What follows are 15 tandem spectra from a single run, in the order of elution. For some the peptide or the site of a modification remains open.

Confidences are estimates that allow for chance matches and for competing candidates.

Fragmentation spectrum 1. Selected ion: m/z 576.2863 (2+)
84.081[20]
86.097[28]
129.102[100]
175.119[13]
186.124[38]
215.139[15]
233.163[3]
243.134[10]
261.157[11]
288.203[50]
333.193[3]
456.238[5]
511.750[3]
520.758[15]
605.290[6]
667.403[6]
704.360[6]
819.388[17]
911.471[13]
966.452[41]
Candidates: {"GKFDVNTEGGK": "firm, 99%"}
Precursor mass error: -3.3 ppm
Backbone bonds with an ion: 5 of 10
Source protein: Flagellar hook-associated protein FlgL (flgL, Q88ES3)
Protein positions: 257-267
Explained peaks:
m/z 261.157: y(3)+
m/z 605.290: y(6)+
m/z 704.360: y(7)+
m/z 819.388: y(8)+
m/z 966.452: y(9)+
m/z 186.124: b(2)+
m/z 333.193: b(3)+
m/z 129.102: y(1)-H2O+
m/z 84.081: Imm-K-NH3

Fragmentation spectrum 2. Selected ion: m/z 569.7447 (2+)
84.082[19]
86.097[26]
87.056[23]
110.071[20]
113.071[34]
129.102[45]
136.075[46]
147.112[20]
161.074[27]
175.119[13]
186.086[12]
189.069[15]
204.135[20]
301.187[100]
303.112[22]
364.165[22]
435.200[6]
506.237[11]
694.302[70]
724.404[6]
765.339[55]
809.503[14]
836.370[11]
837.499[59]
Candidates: {"GMNAAGMAAC[Carbamidomethyl]GK": "firm, 99%"}
Precursor mass error: +1.7 ppm
Backbone bonds with an ion: 9 of 11
Source protein: Beta-hexosaminidase (nagZ, Q88KZ4)
Protein positions: 154-165
Explained peaks:
m/z 147.112: y(1)+
m/z 204.135: y(2)+
m/z 364.165: y(3)+
m/z 435.200: y(4)+
m/z 506.237: y(5)+
m/z 694.302: y(7)+
m/z 765.339: y(8)+
m/z 836.370: y(9)+
m/z 189.069: b(2)+
m/z 303.112: b(3)+
m/z 129.102: y(1)-H2O+
m/z 161.074: a(2)+
m/z 186.086: internal NA
m/z 84.082: Imm-K-NH3
m/z 87.056: Imm-N

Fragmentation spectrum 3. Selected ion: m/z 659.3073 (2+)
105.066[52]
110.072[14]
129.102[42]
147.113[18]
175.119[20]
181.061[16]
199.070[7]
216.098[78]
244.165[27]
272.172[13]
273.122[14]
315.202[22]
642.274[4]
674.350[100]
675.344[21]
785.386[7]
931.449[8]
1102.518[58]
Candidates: {"SQGNEQPFDAPK": "firm, 99%"}
Precursor mass error: +0.3 ppm
Backbone bonds with an ion: 7 of 11
Source protein: Integrase (PP_1963, Q88LG9)
Protein positions: 341-352
Explained peaks:
m/z 147.113: y(1)+
m/z 244.165: y(2)+
m/z 315.202: y(3)+
m/z 674.350: y(6)+
m/z 931.449: y(8)+
m/z 1102.518: y(10)+
m/z 216.098: b(2)+
m/z 273.122: b(3)+
m/z 129.102: y(1)-H2O+
m/z 785.386: y(7)-NH3+
m/z 199.070: b(2)-NH3+

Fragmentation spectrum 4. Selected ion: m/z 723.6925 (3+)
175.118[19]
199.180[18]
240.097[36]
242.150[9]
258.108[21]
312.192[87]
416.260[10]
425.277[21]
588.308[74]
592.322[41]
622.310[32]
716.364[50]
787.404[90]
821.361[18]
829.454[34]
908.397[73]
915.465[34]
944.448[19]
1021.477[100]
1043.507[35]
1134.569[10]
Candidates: {"EQLQQATQAQQQAQGDLQR": "good, 90%"}
Precursor mass error: -0.6 ppm
Backbone bonds with an ion: 8 of 18
Source protein: Chromosome partition protein Smc (smc, Q88F23)
Protein positions: 471-489
Explained peaks:
m/z 175.118: y(1)+
m/z 416.260: y(3)+
m/z 588.308: y(5)+
m/z 716.364: y(6)+
m/z 787.404: y(7)+
m/z 915.465: y(8)+
m/z 1043.507: y(9)+
m/z 258.108: b(2)+
m/z 240.097: b(2)-H2O+
m/z 242.150: internal QL
Apparently also in the isolation window: TPLIISGQAEDSSK/2 at m/z 723.38, with b(3)+ 312.192, b(4)+ 425.277, y(8)+ 821.361, y(9)+ 908.397, y(10)+ 1021.477

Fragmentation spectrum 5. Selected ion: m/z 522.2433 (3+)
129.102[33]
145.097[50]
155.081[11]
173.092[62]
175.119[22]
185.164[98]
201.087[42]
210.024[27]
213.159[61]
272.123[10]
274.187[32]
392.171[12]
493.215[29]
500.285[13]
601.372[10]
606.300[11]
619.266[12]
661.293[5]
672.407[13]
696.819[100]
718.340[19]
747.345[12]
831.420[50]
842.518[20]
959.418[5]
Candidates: {"ATAERWEDLTGC[Carbamidomethyl]R": "firm, 99%"}
Precursor mass error: -1.2 ppm
Backbone bonds with an ion: 7 of 12
Source protein: Long-chain-fatty-acid--CoA ligase (fadD-II, Q88EB6)
Protein positions: 348-360
Explained peaks:
m/z 175.119: y(1)+
m/z 392.171: y(3)+
m/z 493.215: y(4)+
m/z 606.300: y(5)+
m/z 661.293: y(10)++
m/z 696.819: y(11)++
m/z 747.345: y(12)++
m/z 173.092: b(2)+
m/z 959.418: b(8)+
m/z 155.081: b(2)-H2O+
m/z 145.097: a(2)+
m/z 201.087: internal AE

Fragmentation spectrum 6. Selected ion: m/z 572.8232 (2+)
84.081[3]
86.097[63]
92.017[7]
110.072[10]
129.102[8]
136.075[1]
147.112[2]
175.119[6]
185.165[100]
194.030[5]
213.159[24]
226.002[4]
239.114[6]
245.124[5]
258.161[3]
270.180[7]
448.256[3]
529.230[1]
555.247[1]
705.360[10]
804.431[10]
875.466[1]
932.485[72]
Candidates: {"VIGAVEQMGIK": "firm, 99%"}
Precursor mass error: -0.3 ppm
Backbone bonds with an ion: 6 of 10
Source protein: AMP-binding domain protein (PP_3553, Q88H12)
Protein positions: 311-321
Explained peaks:
m/z 147.112: y(1)+
m/z 448.256: y(4)+
m/z 705.360: y(6)+
m/z 804.431: y(7)+
m/z 875.466: y(8)+
m/z 932.485: y(9)+
m/z 213.159: b(2)+
m/z 270.180: b(3)+
m/z 129.102: y(1)-H2O+
m/z 185.165: a(2)+
m/z 84.081: Imm-K-NH3
m/z 86.097: Imm-L/I

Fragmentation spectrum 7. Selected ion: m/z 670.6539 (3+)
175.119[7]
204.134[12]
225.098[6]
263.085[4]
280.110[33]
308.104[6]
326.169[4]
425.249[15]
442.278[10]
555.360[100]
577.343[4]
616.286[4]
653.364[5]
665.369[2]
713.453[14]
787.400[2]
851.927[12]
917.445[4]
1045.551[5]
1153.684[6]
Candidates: {"C[Carbamidomethyl]FEDNSLVKEQVELDGK": "good, 90%"}
Precursor mass error: -0.6 ppm
Backbone bonds with an ion: 5 of 16
Source protein: Putative 4-hydroxy-4-methyl-2-oxoglutarate aldolase (PP_2084, Q88L51)
Protein positions: 42-58
Explained peaks:
m/z 204.134: y(2)+
m/z 917.445: y(8)+
m/z 1045.551: y(9)+
m/z 787.400: y(14)++
m/z 851.927: y(15)++
m/z 308.104: b(2)+
m/z 280.110: a(2)+

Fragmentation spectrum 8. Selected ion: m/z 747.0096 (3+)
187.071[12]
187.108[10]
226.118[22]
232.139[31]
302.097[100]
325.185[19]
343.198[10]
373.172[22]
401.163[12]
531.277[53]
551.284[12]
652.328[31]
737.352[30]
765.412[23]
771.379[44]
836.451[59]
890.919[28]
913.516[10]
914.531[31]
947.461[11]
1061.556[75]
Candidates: {"ADDVYDDVNGNPQALTGEAFK": "good, 90%"}
Precursor mass error: -0.3 ppm
Backbone bonds with an ion: 8 of 20
Source protein: Carbohydrate-selective porin (oprB-I, Q88P34)
Protein positions: 274-294
Explained peaks:
m/z 551.284: y(5)+
m/z 652.328: y(6)+
m/z 765.412: y(7)+
m/z 836.451: y(8)+
m/z 1061.556: y(10)+
m/z 531.277: y(10)++
m/z 187.071: b(2)+
m/z 302.097: b(3)+
m/z 401.163: b(4)+
m/z 373.172: a(4)+
m/z 226.118: internal PQ
m/z 343.198: internal ALTG

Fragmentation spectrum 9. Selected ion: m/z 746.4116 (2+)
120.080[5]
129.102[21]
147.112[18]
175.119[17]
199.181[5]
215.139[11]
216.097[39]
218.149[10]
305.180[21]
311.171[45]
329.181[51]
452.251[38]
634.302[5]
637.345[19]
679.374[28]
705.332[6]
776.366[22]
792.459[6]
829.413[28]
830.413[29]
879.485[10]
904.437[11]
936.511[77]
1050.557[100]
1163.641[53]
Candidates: {"ISQLNGSINIFSAK": "firm, 99%"}
Precursor mass error: -0.4 ppm
Backbone bonds with an ion: 10 of 13
Source protein: Chemotaxis protein CheA (cheA, Q88EW4)
Protein positions: 581-594
Explained peaks:
m/z 147.112: y(1)+
m/z 218.149: y(2)+
m/z 305.180: y(3)+
m/z 452.251: y(4)+
m/z 679.374: y(6)+
m/z 792.459: y(7)+
m/z 879.485: y(8)+
m/z 936.511: y(9)+
m/z 1050.557: y(10)+
m/z 1163.641: y(11)+
m/z 329.181: b(3)+
m/z 129.102: y(1)-H2O+
m/z 637.345: y(12)-H2O++
m/z 311.171: b(3)-H2O+
m/z 216.097: internal SQ
m/z 120.080: Imm-F

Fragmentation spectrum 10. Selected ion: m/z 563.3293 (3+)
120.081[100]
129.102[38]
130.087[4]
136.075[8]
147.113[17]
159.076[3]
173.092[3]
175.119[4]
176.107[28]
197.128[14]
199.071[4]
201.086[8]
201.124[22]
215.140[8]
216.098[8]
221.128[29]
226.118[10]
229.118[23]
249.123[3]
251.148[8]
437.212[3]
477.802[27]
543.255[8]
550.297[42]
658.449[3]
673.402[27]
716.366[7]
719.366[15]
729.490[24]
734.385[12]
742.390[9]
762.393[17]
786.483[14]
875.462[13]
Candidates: {"IHEGLPSPQALTLALK": "good, 90%"}
Precursor mass error: -0.5 ppm
Backbone bonds with an ion: 7 of 15
Source protein: Uncharacterized protein (PP_1788, Q88LY8)
Protein positions: 176-191
Explained peaks:
m/z 147.113: y(1)+
m/z 658.449: y(6)+
m/z 729.490: y(7)+
m/z 477.802: y(9)++
m/z 251.148: b(2)+
m/z 437.212: b(4)+
m/z 550.297: b(5)+
m/z 734.385: b(7)+
m/z 129.102: y(1)-H2O+
m/z 130.087: y(1)-NH3+
m/z 716.366: b(7)-H2O+

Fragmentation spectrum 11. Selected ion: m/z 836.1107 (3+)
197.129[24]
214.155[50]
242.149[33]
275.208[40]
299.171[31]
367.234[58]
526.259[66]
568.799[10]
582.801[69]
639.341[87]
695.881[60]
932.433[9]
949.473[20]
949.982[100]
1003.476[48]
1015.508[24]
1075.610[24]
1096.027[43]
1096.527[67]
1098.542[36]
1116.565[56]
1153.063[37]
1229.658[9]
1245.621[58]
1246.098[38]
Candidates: {"LRALC[Carbamidomethyl]DQHGILLIADEVQTGAGR": "good, 90%"}
Precursor mass error: -0.8 ppm
Backbone bonds with an ion: 6 of 22
Source protein: 5-aminovalerate aminotransferase DavT (davT, Q88RB9)
Protein positions: 226-248
Explained peaks:
m/z 932.433: y(9)+
m/z 1003.476: y(10)+
m/z 1116.565: y(11)+
m/z 1229.658: y(12)+
m/z 526.259: b(9)++
m/z 582.801: b(10)++
m/z 639.341: b(11)++
m/z 695.881: b(12)++
m/z 1098.542: y(11)-H2O+

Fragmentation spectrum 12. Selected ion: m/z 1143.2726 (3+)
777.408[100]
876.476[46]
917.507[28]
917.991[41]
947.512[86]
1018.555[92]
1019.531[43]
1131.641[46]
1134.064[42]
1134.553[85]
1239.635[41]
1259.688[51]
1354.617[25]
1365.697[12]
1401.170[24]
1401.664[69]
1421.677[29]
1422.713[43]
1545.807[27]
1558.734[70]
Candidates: {"LVLTSANGQDIKLDNGSGVTGQGALAAVGLNSGTTK": "tentative, 60%"}
Explained peaks:
m/z 777.408: y(8)+
m/z 876.476: y(9)+
m/z 947.512: y(10)+
m/z 1018.555: y(11)+
m/z 1131.641: y(12)+
m/z 1259.688: y(14)+
m/z 1545.807: y(17)+

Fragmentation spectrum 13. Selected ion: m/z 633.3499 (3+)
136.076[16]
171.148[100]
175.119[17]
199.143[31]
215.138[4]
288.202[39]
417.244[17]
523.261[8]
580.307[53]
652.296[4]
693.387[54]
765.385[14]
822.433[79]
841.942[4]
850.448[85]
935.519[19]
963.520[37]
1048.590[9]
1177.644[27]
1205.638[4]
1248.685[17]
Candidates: {"VVSLNHAELIELYEIR": "fair, 65%", "VVSLNHAELLELYEIR": "speculative, 30%"}
Explained peaks, assuming the first:
m/z 175.119: y(1)+
m/z 288.202: y(2)+
m/z 417.244: y(3)+
m/z 580.307: y(4)+
m/z 693.387: y(5)+
m/z 822.433: y(6)+
m/z 935.519: y(7)+
m/z 1048.590: y(8)+
m/z 1177.644: y(9)+
m/z 1248.685: y(10)+
m/z 199.143: b(2)+
m/z 850.448: b(8)+
m/z 963.520: b(9)+
m/z 1205.638: b(11)+
m/z 841.942: y(14)-NH3++
m/z 171.148: a(2)+
m/z 136.076: Imm-Y

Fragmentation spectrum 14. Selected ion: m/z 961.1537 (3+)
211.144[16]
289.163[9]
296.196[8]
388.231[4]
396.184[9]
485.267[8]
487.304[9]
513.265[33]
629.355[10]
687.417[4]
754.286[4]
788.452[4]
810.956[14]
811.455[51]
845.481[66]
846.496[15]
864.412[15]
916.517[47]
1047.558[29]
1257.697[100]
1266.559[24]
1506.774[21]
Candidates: {"AGLGDVPDSYYQLSSAPLMAGTTVVVGGR": "good, 90%"}
Precursor mass error: +2.3 ppm
Backbone bonds with an ion: 11 of 28
Source protein: Quinate dehydrogenase (Quinone) (quiA, Q88GZ6)
Protein positions: 335-363
Explained peaks:
m/z 289.163: y(3)+
m/z 388.231: y(4)+
m/z 487.304: y(5)+
m/z 687.417: y(7)+
m/z 788.452: y(8)+
m/z 845.481: y(9)+
m/z 916.517: y(10)+
m/z 1047.558: y(11)+
m/z 1257.697: y(13)+
m/z 629.355: y(13)++
m/z 513.265: b(6)+
m/z 1266.559: b(12)+
m/z 396.184: b(5)-H2O+
m/z 485.267: a(6)+
m/z 211.144: internal PL

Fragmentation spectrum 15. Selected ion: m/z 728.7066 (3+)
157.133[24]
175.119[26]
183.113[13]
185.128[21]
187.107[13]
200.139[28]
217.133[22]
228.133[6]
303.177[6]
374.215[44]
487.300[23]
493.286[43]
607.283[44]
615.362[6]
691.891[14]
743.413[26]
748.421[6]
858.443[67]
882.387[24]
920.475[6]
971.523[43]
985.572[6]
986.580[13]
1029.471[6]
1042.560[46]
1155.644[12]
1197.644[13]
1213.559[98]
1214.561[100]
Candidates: {"ALNDDPANAFLALDQQIAQR": "firm, 99%"}
Precursor mass error: +0.4 ppm
Backbone bonds with an ion: 12 of 19
Source protein: Nuclease SbcCD subunit C (sbcC, Q88LB1)
Protein positions: 784-803
Explained peaks:
m/z 175.119: y(1)+
m/z 303.177: y(2)+
m/z 374.215: y(3)+
m/z 487.300: y(4)+
m/z 615.362: y(5)+
m/z 743.413: y(6)+
m/z 858.443: y(7)+
m/z 971.523: y(8)+
m/z 1042.560: y(9)+
m/z 1155.644: y(10)+
m/z 185.128: b(2)+
m/z 882.387: b(9)+
m/z 1029.471: b(10)+
m/z 157.133: a(2)+
m/z 200.139: internal LN-CO
m/z 228.133: internal LN

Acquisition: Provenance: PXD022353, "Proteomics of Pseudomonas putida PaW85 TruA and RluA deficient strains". The sample was sourced from Pseudomonas putida KT2440. Experimental condition: strain: PaW85 (KT2440 isogenic); material: whole cells; genotype: wild type; medium: M9 glucose + casamino acids; time: mid-log phase. Peptides were produced with trypsin as the protease. The peptides were measured on LTQ Orbitrap XL.